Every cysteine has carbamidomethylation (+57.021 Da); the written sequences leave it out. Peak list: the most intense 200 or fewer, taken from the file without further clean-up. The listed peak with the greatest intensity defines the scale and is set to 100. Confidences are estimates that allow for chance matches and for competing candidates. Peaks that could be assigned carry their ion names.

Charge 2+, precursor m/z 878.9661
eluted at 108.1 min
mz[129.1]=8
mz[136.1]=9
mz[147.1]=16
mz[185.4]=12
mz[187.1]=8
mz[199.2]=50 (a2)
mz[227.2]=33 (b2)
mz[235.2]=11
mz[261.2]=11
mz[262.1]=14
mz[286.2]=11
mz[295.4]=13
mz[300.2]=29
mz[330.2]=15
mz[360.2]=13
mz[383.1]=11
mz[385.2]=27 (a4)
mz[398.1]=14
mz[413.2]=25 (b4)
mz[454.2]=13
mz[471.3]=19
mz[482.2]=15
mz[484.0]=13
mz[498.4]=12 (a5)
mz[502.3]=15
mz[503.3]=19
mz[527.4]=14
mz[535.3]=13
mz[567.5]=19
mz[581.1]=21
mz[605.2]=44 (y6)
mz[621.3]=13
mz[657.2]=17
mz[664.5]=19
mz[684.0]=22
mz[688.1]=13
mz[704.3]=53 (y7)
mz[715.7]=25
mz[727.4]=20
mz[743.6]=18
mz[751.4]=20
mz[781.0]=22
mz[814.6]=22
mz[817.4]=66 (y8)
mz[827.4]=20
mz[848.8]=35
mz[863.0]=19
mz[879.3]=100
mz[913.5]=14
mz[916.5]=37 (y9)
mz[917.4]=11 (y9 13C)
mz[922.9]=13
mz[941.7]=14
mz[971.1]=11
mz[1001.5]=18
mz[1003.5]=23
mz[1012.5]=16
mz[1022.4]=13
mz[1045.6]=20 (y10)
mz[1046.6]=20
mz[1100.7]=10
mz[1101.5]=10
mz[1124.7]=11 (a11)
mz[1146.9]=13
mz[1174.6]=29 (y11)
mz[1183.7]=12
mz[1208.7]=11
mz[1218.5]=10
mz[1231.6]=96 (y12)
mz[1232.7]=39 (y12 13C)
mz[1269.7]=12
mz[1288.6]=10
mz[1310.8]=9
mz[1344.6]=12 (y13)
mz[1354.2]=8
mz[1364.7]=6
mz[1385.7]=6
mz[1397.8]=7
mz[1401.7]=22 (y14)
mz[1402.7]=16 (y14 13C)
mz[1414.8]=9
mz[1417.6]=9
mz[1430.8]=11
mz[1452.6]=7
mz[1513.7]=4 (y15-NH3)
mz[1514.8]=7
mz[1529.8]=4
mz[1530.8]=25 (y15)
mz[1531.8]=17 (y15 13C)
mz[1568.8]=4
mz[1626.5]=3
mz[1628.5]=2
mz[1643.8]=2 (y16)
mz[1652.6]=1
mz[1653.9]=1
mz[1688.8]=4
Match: LIEGLGEEVIVAAACGR (prob. 99%)
Error: -0.7 ppm; Bond coverage: 11 of 16; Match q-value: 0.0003; Taxon: Danio rerio; Precursor neutral mass: 1755.918 Da; Residues the ladder does not order: A12-R17

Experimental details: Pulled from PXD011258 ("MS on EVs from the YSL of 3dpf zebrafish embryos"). Material from Danio rerio was analysed. The digest was prepared with trypsin. Spectra from LTQ Orbitrap, fragmentation method HCD. Fragment m/z values are accurate only to about 0.5.